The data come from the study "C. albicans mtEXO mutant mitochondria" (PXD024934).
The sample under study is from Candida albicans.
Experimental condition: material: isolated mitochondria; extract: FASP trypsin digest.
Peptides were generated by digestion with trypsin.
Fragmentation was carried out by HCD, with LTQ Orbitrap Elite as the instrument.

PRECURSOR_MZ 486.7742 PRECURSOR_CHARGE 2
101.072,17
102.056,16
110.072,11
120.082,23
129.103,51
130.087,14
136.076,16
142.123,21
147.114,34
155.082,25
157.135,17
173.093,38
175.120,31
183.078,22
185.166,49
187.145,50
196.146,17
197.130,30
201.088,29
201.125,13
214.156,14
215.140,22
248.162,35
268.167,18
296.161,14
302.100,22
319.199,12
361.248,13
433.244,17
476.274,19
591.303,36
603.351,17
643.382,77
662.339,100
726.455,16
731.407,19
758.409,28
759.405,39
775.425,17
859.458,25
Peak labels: y1 (147.114) | y3 (319.199) | y4 (433.244) | y6 (643.382) | y7 (758.409) | y8 (859.458) | b2 (215.140) | y1-H2O (129.103) | y1-NH3 (130.087) | y2-NH3 (201.125) | b2-H2O (197.130) | a2 (187.145)
Proposed sequence: ITDPLNTAK
Match confidence: 99%
Modifications: none | Elemental formula: C42H73N11O15 | Cleavages seen: 6 of 8 | Protein: Small ribosomal subunit protein bS6m (MRP17, Q5A4Z9) | Protein positions: 11-19 | Organism: Candida albicans | Observed mass: 971.534 Da | Stretches of unproven order: P4-L5, T7-A8